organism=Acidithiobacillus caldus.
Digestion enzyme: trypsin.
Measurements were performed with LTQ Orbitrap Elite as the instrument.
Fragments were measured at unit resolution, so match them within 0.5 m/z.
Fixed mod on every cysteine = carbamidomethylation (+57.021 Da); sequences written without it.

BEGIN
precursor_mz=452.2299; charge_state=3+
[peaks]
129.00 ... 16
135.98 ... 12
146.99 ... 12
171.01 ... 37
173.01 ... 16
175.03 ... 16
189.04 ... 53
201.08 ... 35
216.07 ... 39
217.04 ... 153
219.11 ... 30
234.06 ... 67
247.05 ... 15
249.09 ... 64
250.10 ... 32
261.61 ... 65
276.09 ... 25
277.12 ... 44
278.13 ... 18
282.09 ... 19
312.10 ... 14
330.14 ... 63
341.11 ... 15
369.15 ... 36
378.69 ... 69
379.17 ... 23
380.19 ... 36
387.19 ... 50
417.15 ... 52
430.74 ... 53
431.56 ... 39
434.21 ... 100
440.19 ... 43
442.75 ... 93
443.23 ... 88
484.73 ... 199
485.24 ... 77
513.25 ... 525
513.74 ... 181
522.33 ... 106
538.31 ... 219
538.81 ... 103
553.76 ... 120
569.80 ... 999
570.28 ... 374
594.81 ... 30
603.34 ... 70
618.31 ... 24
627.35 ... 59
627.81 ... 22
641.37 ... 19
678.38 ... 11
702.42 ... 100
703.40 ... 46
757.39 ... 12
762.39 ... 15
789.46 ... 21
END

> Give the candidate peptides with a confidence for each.
TDLGPDYAPLHR
Estimated probability: 0.99

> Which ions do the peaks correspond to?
[(522.33, "y4"), (378.69, "y6++"), (484.73, "y8++"), (513.25, "y9++"), (569.80, "y10++"), (627.35, "y11++"), (217.04, "b2"), (330.14, "b3"), (387.19, "b4"), (417.15, "b8++"), (369.15, "b4-H2O"), (189.04, "a2")]

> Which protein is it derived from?
Arginine--tRNA ligase (argS, A0A1E7YK60), residues 248 to 259 (other genes whose proteins hold it: 1).